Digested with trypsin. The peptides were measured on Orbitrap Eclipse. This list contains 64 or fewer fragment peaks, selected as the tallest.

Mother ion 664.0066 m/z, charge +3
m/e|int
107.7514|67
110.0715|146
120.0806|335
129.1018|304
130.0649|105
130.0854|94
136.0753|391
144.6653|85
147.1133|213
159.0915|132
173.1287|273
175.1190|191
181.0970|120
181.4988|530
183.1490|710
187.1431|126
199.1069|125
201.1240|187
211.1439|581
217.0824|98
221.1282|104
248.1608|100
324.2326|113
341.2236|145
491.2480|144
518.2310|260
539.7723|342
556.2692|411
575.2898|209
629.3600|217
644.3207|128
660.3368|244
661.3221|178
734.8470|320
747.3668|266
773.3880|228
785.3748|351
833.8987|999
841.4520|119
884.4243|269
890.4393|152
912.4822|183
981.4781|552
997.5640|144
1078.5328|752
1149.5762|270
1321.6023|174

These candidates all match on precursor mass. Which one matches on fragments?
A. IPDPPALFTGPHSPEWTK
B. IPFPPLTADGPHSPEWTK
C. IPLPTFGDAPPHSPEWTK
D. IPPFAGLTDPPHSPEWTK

Chosen: C (IPLPTFGDAPPHSPEWTK).

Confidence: 0.99
Labelled peaks: H immonium = 110.07 | F immonium = 120.08 | y1-H2O = 129.10 | y1-NH3 = 130.09 | y1 = 147.11 | W immonium = 159.09 | PT-H2O internal = 181.10 | a2 = 183.15 | PT internal = 199.11 | b2 = 211.14 | y2 = 248.16 | b3 = 324.23 | y8²⁺ = 491.25 | y9²⁺ = 539.77 | y15³⁺ = 556.27 | y10²⁺ = 575.29 | y5 = 660.34 | y12²⁺ = 661.32 | y13²⁺ = 734.85 | y6 = 747.37 | y14²⁺ = 785.37 | y15²⁺ = 833.90 | b8 = 841.45 | y7 = 884.42 | y16²⁺ = 890.44 | b9 = 912.48 | y8 = 981.48 | y9 = 1078.53 | y10 = 1149.58 | y12 = 1321.60